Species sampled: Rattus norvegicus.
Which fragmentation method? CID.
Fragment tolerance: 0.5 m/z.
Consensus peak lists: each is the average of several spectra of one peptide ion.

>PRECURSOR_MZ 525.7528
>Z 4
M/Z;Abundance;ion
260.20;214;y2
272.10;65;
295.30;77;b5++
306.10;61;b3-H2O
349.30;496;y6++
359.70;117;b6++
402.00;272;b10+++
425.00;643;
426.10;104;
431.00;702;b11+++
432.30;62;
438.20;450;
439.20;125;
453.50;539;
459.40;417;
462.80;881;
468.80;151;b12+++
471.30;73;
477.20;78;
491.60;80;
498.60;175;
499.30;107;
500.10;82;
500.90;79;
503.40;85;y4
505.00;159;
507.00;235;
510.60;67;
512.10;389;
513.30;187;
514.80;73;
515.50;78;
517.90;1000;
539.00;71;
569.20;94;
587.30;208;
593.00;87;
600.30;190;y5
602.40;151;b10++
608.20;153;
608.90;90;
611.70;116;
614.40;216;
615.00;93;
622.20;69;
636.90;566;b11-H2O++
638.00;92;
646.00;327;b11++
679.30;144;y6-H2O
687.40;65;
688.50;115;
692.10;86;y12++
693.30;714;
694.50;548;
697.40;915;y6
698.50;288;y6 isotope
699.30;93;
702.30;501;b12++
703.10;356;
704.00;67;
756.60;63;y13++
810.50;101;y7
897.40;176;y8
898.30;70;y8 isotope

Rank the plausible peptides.
HGEQHEGQHYSIPPQDLK
Estimated confidence: 99%

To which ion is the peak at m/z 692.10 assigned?
At m/z 692.10 the ion is y12++, which denotes the last 12 residues (GQHYSIPPQDLK), charge 2+.

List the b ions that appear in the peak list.
b5, b6, b10, b11 and b12.

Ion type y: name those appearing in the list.
y2, y4, y5, y6, y7, y8, y12 and y13.